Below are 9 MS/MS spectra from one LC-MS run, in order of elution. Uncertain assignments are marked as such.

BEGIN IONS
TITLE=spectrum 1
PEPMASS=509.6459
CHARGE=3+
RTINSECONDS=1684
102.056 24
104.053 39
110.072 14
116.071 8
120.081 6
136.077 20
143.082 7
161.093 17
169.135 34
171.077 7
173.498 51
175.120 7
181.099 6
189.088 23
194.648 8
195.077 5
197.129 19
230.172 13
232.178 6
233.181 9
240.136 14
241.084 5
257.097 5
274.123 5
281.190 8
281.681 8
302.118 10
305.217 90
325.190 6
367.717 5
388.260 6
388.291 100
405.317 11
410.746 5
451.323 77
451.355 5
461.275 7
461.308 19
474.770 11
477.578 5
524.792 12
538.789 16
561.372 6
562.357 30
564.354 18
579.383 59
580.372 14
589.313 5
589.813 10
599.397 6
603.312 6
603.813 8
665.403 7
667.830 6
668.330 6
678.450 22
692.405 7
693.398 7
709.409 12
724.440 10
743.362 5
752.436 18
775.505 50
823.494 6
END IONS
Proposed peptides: {"STMK(tmtpro)PVQK(tmtpro)": 0.99}
Monoisotopic mass: 1525.9147 Da; Intensity explained: 46%; Bond coverage: 5 of 7; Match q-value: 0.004; Protein: Endoplasmic reticulum chaperone BiP (Hspa5, P20029); Location: 338-345; Observed mass: 1525.916 Da; Stretches of unproven order: S1-T2, M3-K4
Ion assignments: 104.053: M immonium, 161.093: a2, 171.077: b2-H2O, 189.088: b2, 281.681: y2-NH3++, 302.118: b3-H2O, 305.217: cleaved tag, 325.190: int(PVQ), 367.717: b4-H2O++, 388.260: y4++, 451.323: y1, 561.372: y2-H2O, 562.357: y2-NH3, 579.383: y2, 665.403: int(TMK(tmtpro)), 678.450: y3, 724.440: a4, 752.436: b4, 775.505: y4

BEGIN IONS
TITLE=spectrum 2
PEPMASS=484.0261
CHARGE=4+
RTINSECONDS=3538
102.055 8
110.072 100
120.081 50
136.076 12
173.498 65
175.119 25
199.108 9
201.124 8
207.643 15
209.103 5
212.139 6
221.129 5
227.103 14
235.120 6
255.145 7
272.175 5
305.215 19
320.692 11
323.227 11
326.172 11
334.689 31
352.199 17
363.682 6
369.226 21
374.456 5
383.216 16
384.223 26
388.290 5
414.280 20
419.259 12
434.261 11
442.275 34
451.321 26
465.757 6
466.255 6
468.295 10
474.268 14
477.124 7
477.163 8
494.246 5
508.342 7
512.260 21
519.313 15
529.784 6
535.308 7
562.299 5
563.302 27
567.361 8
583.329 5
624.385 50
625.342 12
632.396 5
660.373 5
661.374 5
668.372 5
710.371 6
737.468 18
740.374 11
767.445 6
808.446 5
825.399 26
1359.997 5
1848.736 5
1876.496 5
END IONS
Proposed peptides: {"(tmtpro)-HPEVYQHLGVVPPR as its M+1 isotope": 0.99}
Monoisotopic mass: 1931.0702 Da; Intensity explained: 51%; Bond coverage: 12 of 13; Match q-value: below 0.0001; Protein: Nuclear valosin-containing protein-like (Nvl, Q9DBY8); Location: 285-298; Observed mass: 1932.075 Da (M+1 peak); Stretches of unproven order: P2-E3
Ion assignments: 102.055: E immonium, 110.072: H immonium, 136.076: Y immonium, 175.119: y1, 199.108: int(PE-CO), 227.103: int(PE), 255.145: y2-NH3, 272.175: y2, 305.215: cleaved tag, 326.172: int(PEV), 334.689: b3++, 352.199: y3-NH3, 369.226: y3, 384.223: b4++, 414.280: a1, 442.275: b1, 465.757: b5++, 466.255: b5++ iso1, 468.295: y4, 529.784: b6++, 567.361: y5, 583.329: y10++, 624.385: y6, 668.372: b3, 737.468: y7, 767.445: b4

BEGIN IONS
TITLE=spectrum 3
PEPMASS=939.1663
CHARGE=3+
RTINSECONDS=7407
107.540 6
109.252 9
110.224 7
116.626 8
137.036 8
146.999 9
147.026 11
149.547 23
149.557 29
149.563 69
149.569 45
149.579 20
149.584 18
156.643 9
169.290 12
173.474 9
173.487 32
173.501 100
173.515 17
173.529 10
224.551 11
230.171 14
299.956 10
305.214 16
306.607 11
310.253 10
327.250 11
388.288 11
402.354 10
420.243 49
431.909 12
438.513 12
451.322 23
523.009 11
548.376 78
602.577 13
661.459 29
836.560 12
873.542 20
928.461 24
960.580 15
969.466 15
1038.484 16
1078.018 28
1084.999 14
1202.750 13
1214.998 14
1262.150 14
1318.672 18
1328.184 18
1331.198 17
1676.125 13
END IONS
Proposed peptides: {"(tmtpro)-N(deam)EC(cam)FLSHK(tmtpro)DDSPDLPK(tmtpro)": 0.85, "something else": 0.15}
Monoisotopic mass: 2814.4680 Da; Intensity explained: 30%; Bond coverage: 7 of 15; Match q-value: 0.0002; Protein: Albumin (ALB, P02769); Location: 123-138; Observed mass: 2814.477 Da; Stretches of unproven order: E2-L5, S6-D10, P12-D13
Ion assignments: 305.214: cleaved tag, 420.243: b1, 451.322: y1, 548.376: y2, 661.459: y3, 873.542: y5, 928.461: b10++, 960.580: y6, 969.466: b5, 1038.484: b6-H2O, 1078.018: b13++

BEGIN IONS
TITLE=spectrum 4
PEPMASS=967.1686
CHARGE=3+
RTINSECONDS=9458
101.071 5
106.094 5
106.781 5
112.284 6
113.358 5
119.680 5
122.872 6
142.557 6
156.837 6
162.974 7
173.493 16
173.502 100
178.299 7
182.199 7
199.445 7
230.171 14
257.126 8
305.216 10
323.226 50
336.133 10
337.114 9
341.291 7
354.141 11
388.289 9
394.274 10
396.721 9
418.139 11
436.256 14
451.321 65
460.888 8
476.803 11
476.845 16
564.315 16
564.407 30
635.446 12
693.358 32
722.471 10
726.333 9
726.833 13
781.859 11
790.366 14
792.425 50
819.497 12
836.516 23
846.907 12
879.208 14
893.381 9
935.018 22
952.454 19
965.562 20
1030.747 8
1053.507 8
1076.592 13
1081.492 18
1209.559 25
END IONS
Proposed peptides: {"(tmtpro)-MQEVC(cam)EQNQQLLQENSAIK(tmtpro) as its M+1 isotope": 0.98}
Monoisotopic mass: 2897.4872 Da; Intensity explained: 46%; Bond coverage: 13 of 18; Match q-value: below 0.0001; Protein: Chromosome-associated kinesin KIF4 (Kif4, P33174); Location: 974-992; Observed mass: 2898.484 Da (M+1 peak); Stretches of unproven order: N8-Q13
Ion assignments: 101.071: Q immonium, 257.126: int(QQ), 305.216: cleaved tag, 418.139: int(C(cam)EQ), 436.256: b1, 451.321: y1, 564.315: b2, 564.407: y2, 635.446: y3, 693.358: b3, 722.471: y4, 792.425: b4, 819.497: y5-NH3, 836.516: y5, 952.454: b5, 965.562: y6, 1053.507: a6, 1076.592: y7-NH3, 1081.492: b6, 1209.559: b7

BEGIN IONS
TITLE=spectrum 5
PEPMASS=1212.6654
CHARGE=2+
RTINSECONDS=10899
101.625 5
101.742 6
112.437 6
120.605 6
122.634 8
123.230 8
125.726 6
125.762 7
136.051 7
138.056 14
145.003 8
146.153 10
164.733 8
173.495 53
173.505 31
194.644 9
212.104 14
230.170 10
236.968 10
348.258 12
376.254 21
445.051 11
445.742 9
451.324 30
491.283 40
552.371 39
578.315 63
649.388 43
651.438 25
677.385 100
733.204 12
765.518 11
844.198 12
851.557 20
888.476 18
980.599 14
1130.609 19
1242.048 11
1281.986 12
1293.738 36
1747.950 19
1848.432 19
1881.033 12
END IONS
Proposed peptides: {"(tmtpro)-ADSVPNLEPSEESLVTK(tmtpro) as its M+1 isotope": 0.99}
Monoisotopic mass: 2422.3088 Da; Intensity explained: 59%; Bond coverage: 11 of 16; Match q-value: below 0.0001; Protein: Endoplasmic reticulum junction formation protein lunapark (Lnpk, Q7TQ95); Location: 409-425; Observed mass: 2423.316 Da (M+1 peak); Stretches of unproven order: P5-N6, L7-E8, P9-E11, S13-L14
Ion assignments: 212.104: int(PN), 348.258: a1, 376.254: b1, 451.324: y1, 491.283: b2, 552.371: y2, 578.315: b3, 649.388: a4, 651.438: y3, 677.385: b4, 851.557: y5, 888.476: b6, 980.599: y6, 1130.609: b8, 1293.738: y9

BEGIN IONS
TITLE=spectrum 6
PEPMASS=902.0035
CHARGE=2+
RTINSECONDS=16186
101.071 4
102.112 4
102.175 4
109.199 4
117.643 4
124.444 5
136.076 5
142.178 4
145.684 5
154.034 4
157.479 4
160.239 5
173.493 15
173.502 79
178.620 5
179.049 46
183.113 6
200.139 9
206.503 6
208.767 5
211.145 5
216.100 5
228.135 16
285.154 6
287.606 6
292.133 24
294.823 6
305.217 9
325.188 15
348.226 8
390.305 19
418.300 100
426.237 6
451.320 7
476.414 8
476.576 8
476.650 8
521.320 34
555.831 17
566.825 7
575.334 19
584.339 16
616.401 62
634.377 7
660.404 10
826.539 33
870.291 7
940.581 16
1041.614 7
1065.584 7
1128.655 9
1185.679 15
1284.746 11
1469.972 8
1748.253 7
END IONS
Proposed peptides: {"(tmtpro)-IPTPLNTSGVQVIC(cam)": 0.99}
Monoisotopic mass: 1801.9933 Da; Intensity explained: 53%; Bond coverage: 9 of 13; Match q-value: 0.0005; Protein: AP-2 complex subunit mu (Ap2m1, P84091); Location: 324-337; Observed mass: 1801.992 Da; Stretches of unproven order: P2-T3, P4-L5, T7-S8, Q11-V12
Ion assignments: 101.071: Q immonium, 179.049: y1, 200.139: int(LN-CO), 211.145: int(PL), 216.100: int(NT), 228.135: int(LN), 285.154: int(GVQ), 292.133: y2, 305.217: cleaved tag, 325.188: int(PLN), 390.305: a1, 418.300: b1, 426.237: int(TPLN), 616.401: b3, 826.539: b5, 940.581: b6, 1128.655: b8, 1185.679: b9, 1284.746: b10

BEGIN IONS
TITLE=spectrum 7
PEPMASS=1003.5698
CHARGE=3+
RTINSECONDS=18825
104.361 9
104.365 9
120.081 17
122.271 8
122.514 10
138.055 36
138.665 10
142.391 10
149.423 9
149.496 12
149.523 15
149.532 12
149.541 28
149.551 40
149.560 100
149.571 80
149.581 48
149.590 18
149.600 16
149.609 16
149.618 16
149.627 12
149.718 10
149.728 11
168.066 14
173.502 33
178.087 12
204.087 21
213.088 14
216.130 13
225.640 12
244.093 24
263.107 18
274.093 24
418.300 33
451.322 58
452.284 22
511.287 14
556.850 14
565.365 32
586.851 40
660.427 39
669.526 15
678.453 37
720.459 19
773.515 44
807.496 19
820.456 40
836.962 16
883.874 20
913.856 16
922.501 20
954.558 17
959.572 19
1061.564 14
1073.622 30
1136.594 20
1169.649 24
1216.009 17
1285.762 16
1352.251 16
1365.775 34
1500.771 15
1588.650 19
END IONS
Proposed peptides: {"(tmtpro)-LIEIGENVLNGSVPVSQFEINK(tmtpro) as its M+1 isotope": 0.80, "(tmtpro)-LIEIGENVLN(deam)GSVPVSQFEINK(tmtpro)": 0.20}
Protein: DNA polymerase alpha catalytic subunit (Pola1, P33609); Location: 1120-1141; Observed mass: 3007.688 Da (M+1 peak)
Ion assignments for the leading candidate: 120.081: F immonium, 418.300: b1, 451.322: y1, 565.365: y2, 660.427: b3, 678.453: y3, 773.515: b4, 807.496: y4, 954.558: y5, 959.572: b6, 1073.622: b7, 1169.649: y7, 1285.762: b9, 1365.775: y9

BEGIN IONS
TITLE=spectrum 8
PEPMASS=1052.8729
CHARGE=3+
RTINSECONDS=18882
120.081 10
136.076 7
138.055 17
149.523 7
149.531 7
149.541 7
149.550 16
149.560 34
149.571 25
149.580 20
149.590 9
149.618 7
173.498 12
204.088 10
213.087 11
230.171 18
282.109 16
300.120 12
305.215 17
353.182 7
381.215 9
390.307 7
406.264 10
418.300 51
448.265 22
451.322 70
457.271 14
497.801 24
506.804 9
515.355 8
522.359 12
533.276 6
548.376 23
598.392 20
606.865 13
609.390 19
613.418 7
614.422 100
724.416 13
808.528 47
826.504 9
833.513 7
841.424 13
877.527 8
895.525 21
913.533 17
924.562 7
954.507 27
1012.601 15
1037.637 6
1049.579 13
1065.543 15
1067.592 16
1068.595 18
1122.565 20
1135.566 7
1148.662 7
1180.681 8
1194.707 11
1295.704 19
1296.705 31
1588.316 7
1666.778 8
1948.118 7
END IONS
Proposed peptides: {"(tmtpro)-LPVPDSVLSMFPSTEEGPEDDSAK(tmtpro) as its M+1 isotope": 0.99}
Monoisotopic mass: 3154.5877 Da; Intensity explained: 42%; Bond coverage: 12 of 23; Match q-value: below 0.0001; Protein: U6 snRNA phosphodiesterase 1 (Usb1, Q91W78); Location: 45-68; Observed mass: 3155.597 Da (M+1 peak); Stretches of unproven order: P4-D5, L8-E16, P18-D20
Ion assignments: 120.081: F immonium, 282.109: int(PDS-H2O), 300.120: int(PDS), 305.215: cleaved tag, 390.307: a1, 418.300: b1, 451.322: y1, 515.355: b2, 522.359: y2, 533.276: y7++, 609.390: y3, 614.422: b3, 724.416: y4, 826.504: b5, 895.525: b6-H2O, 913.533: b6, 1012.601: b7, 1065.543: y7, 1122.565: y8, 1194.707: b9-H2O

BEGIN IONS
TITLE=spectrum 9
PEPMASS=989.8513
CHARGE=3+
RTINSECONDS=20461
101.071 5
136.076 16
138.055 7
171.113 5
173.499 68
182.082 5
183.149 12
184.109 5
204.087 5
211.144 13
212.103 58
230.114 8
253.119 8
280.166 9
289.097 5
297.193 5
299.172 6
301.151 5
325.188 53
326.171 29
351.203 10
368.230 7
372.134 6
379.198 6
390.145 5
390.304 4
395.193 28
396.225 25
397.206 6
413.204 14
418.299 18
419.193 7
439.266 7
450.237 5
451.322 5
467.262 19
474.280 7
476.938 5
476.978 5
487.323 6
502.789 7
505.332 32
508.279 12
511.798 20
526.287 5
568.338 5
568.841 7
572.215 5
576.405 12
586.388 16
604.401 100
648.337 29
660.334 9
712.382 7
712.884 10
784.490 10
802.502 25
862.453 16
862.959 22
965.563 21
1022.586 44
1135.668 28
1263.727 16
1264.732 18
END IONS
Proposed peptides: {"(tmtpro)-LSVPTYGLQC(cam)TQAAPLDSIPNLAAY": 0.90}
Monoisotopic mass: 2966.5384 Da; Intensity explained: 61%; Bond coverage: 11 of 24; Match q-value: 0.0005; Protein: Fatty acid synthase (Fasn, P19096); Location: 2257-2281; Observed mass: 2966.532 Da; Stretches of unproven order: P4-T5, C10-I19, P20-A23
Ion assignments: 101.071: Q immonium, 136.076: Y immonium, 182.082: y1, 253.119: y2, 299.172: int(GLQ), 301.151: int(TQA), 325.188: int(IPN), 326.171: int(PLD), 372.134: int(QC(cam)T-H2O), 390.145: int(QC(cam)T), 390.304: a1, 396.225: int(PNLA), 397.206: int(APLD), 413.204: int(PLDS), 418.299: b1, 419.193: int(PTYG), 467.262: int(PNLAA), 487.323: b2-H2O, 505.332: b2, 526.287: int(PLDSI), 576.405: a3, 586.388: b3-H2O, 604.401: b3, 648.337: y6, 660.334: int(PTYGLQ), 784.490: b5-H2O, 802.502: b5, 965.563: b6, 1022.586: b7, 1135.668: b8, 1263.727: b9, 1264.732: b9 iso1

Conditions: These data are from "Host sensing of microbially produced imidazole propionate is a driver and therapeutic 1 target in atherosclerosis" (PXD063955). Sample organism: Mus musculus. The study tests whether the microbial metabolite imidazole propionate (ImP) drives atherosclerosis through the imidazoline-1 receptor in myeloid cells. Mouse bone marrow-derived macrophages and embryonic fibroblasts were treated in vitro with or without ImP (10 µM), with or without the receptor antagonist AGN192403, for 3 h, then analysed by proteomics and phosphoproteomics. Peptides were produced with trypsin as the protease. MS instrument: Orbitrap Fusion | fragmentation: HCD.